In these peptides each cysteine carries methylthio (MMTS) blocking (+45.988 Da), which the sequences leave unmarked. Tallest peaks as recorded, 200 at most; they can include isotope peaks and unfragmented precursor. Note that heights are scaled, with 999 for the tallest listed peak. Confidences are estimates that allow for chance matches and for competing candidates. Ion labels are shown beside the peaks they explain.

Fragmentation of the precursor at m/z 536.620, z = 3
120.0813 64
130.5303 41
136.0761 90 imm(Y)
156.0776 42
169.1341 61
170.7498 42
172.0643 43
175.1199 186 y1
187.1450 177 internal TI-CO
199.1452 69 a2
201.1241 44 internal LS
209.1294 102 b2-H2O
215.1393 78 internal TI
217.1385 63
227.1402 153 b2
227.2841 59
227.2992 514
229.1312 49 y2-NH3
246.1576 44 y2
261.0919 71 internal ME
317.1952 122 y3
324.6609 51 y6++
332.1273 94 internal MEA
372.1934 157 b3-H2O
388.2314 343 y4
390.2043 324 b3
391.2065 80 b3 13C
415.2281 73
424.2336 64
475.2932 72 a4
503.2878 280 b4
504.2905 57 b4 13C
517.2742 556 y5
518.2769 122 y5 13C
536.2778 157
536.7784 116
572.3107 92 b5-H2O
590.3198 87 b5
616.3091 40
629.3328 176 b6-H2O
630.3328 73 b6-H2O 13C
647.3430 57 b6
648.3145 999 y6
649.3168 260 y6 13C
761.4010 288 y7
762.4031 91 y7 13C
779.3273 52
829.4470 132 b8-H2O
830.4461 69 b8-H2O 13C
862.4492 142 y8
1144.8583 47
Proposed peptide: [Delta:H(2)C(2)]-LSYLSGVTIMEAAAR - 90%
Explained intensity: 80%
Cleavages seen: 13 of 14
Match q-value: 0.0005
Measured neutral mass: 1606.838 Da
Order taken from the database: L1-S2

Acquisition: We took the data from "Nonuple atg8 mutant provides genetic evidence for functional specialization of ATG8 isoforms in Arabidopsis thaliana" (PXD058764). The sample comes from Arabidopsis thaliana. Seedlings in ½ MS or nitrogen-free ½ MS overnight, 50 µM biotin 1 h; streptavidin pull-down, on-bead trypsin digestion; nanoLC C18 120 min gradient, Orbitrap Exploris 480 DDA with FAIMS (CV −45/−60/−75 V). Recorded for this sample: strain: Col-0; material: seedlings, 7-day-old; extract: streptavidin pull-down of biotinylated proteins, on-bead trypsin digest. Digestion: trypsin. The peptide ions were fragmented by HCD; the mass spectrometer was Orbitrap Exploris 480.